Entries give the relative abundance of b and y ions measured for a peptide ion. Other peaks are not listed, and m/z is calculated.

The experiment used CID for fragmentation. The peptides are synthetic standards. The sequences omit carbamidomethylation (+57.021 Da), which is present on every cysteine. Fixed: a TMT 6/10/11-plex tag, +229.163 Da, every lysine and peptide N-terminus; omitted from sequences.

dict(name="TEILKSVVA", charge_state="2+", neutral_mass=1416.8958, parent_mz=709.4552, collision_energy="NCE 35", peak_list=[(331.22, 300, "b1+"), (460.26, 1000, "b2+"), (522.35, 1300, "b5++"), (565.86, 3999, "b6++"), (573.34, 700, "b3+"), (615.40, 7500, "b7++"), (664.93, 10000, "b8++"), (686.43, 700, "b4+"), (732.48, 600, "y5+"), (845.57, 800, "y6+"), (958.65, 800, "y7+"), (1087.69, 400, "y8+")])

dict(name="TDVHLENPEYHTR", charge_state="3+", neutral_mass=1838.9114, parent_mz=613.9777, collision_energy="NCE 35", peak_list=[(276.17, 200, "y2+"), (331.22, 200, "b1+"), (341.69, 5498, "b4++"), (398.23, 2700, "b5++"), (401.70, 800, "y6++"), (413.23, 600, "y3+"), (446.24, 9102, "b2+"), (458.72, 1899, "y7++"), (462.75, 3101, "b6++"), (519.77, 6001, "b7++"), (523.24, 2500, "y8++"), (545.31, 3201, "b3+"), (568.30, 700, "b8++"), (576.29, 2000, "y4+"), (579.78, 1400, "y9++"), (632.82, 1000, "b9++"), (648.31, 800, "y10++"), (682.37, 2600, "b4+"), (697.84, 10000, "y11++"), (705.33, 800, "y5+"), (714.35, 200, "b10++"), (782.88, 300, "b11++"), (795.46, 800, "b5+"), (802.38, 6099, "y6+"), (833.41, 500, "b12++"), (916.43, 3101, "y7+"), (924.50, 800, "b6+"), (1038.54, 500, "b7+"), (1045.47, 2500, "y8+"), (1158.55, 900, "y9+")])

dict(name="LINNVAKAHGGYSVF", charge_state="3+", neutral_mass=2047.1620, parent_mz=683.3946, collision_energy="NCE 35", peak_list=[(343.25, 690, "b1+"), (456.34, 690, "b2+"), (570.38, 1035, "b3+"), (572.27, 690, "y5+"), (597.83, 690, "y9++"), (606.40, 7241, "b7++"), (629.29, 10000, "y6+"), (633.35, 1035, "y10++"), (641.92, 9653, "b8++"), (710.45, 8623, "b9++"), (738.96, 1035, "b10++"), (739.90, 1379, "y12++"), (766.35, 1379, "y7+"), (767.47, 1724, "b11++"), (783.49, 1035, "b5+"), (837.39, 690, "y8+"), (849.00, 1379, "b12++"), (853.46, 345, "y14++"), (854.53, 690, "b6+"), (892.51, 1035, "b13++"), (942.05, 690, "b14++"), (1265.68, 345, "y10+")])